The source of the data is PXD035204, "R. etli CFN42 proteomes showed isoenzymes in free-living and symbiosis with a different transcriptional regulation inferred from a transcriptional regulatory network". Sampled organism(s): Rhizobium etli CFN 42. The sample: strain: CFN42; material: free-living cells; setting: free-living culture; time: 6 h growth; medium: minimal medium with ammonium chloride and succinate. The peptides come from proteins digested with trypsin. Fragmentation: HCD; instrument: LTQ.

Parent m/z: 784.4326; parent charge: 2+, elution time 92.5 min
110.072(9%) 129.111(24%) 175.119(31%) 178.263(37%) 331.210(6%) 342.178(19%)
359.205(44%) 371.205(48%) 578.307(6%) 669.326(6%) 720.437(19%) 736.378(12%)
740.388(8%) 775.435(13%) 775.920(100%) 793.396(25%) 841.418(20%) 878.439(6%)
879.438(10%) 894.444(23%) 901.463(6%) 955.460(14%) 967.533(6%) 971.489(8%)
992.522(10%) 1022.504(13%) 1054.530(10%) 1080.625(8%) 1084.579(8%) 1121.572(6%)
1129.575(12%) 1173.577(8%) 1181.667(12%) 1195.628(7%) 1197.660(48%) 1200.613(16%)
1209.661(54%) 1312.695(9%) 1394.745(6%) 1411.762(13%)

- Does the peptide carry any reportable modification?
  No, none to report.

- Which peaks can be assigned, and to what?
  175.119: y1
359.205: y3
971.489: y9
1084.579: y10
1197.660: y11
1312.695: y12
1411.762: y13
371.205: b3
967.533: b9
1080.625: b10
1209.661: b11
342.178: y3-NH3
1181.667: a11
775.435: parent-H2O^2
775.920: parent-NH3^2

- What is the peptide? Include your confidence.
  RVDLLNQAGIEPSR, very strong, 99%